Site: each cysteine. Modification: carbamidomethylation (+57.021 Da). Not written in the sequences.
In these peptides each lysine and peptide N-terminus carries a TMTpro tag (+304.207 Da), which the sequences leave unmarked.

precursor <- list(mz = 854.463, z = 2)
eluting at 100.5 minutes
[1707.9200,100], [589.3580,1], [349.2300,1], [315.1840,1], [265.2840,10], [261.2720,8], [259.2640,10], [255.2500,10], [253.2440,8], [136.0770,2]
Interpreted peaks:
ion	m/z
precursor	1707.9200
Interpretation: GDLTIANLGTSEGR
Certainty: toss-up, 60%

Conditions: Biological source: Cricetulus griseus. The sample: run type: fraction series; strain: CHO-K1 GS; material: cells; extract: tryptic peptides, high pH reversed-phase fraction; fraction: fraction 2. Digestion protease: trypsin. Mass spectrometer used: timsTOF Pro.